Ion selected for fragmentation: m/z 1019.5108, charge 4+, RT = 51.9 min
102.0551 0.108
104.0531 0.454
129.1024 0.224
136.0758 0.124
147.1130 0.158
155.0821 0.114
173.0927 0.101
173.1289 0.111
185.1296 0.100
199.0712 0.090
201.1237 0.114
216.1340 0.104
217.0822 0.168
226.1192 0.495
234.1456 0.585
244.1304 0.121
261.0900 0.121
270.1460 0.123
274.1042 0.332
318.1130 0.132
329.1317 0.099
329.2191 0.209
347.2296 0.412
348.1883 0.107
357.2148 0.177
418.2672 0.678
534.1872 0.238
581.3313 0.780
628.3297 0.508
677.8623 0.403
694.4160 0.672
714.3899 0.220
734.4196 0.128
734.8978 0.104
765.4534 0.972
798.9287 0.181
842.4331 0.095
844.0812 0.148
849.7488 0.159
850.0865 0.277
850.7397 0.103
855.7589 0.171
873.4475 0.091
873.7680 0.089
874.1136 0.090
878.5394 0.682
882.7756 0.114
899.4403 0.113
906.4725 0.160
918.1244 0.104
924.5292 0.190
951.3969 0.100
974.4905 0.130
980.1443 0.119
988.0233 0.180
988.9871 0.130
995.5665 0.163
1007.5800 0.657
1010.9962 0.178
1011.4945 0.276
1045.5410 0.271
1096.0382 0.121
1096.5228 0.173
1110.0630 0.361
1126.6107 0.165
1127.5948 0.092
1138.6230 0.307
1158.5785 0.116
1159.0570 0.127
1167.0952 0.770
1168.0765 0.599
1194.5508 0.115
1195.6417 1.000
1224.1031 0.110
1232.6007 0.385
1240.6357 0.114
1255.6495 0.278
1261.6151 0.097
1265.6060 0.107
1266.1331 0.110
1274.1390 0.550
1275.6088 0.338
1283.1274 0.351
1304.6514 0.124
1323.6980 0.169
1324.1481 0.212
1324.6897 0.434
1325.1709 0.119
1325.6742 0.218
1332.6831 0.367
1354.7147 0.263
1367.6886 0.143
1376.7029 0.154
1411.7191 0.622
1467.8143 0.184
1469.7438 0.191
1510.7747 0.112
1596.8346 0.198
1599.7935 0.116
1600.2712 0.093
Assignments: 147.1130 [y1]; 234.1456 [y2]; 347.2296 [y3]; 418.2672 [y4]; 581.3313 [y5]; 694.4160 [y6]; 765.4534 [y7]; 878.5394 [y8]; 1007.5800 [y9]; 1138.6230 [y10]; 1195.6417 [y11]; 1324.6897 [y12]; 1411.7191 [y13]; 1510.7747 [y14]; 173.0927 [b2]; 244.1304 [b3]; 357.2148 [b4]; 714.3899 [b8]; 924.5292 [b10]; 995.5665 [b11]; 1126.6107 [b12]; 1255.6495 [b13]; 628.3297 [b13^2]; 1354.7147 [b14]; 677.8623 [b14^2]; 1467.8143 [b15]; 1596.8346 [b16]; 798.9287 [b16^2]; 988.0233 [b19^2]; 1045.5410 [b20^2]; 1110.0630 [b21^2]; 1232.6007 [b23^2]; 1283.1274 [b24^2]; 855.7589 [b24^3]; 129.1024 [y1-H2O]; 329.2191 [y3-H2O]; 201.1237 [y4-NH3^2]; 155.0821 [b2-H2O]; 226.1192 [b3-H2O]; 1158.5785 [b22-NH3^2]; 1324.1481 [b25-NH3^2]; 216.1340 [a3]; 185.1296 [internal-AI]; 199.0712 [internal-ES-H2O]; 217.0822 [internal-ES]; 261.0900 [internal-ME]; 274.1042 [internal-SEG]; 318.1130 [internal-EGM]; 102.0551 [imm. E]; 104.0531 [imm. M]; 136.0758 [imm. Y]
Putative IDs:
1) ATAIGSGRPIAMEVLESKYDENMTVSEGMELALYALSK, 0.99
Error: +3.5 ppm
Intensity explained: 66%
Cleavages seen: 29 of 37
Protein: Proteasome subunit alpha (psmA, Q6M0L9)
Species: Methanococcus maripaludis
Precursor neutral mass: 4074.014 Da
Stretches of unproven order: A1-T2, G5-R8, P9-I10, S17-Y19, N22-M23

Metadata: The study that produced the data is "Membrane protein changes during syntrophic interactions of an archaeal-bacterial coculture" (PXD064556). Species listed for the study: Nitratidesulfovibrio vulgaris str. Hildenborough and Methanococcus maripaludis S2. The sample: treatment: monoculture; material: whole cells; medium: CCMA medium, anaerobic, 37 °C; time: stationary phase. Digestion enzyme: trypsin. The fragmentation method was HCD, and the measurements were made on Orbitrap Exploris 480.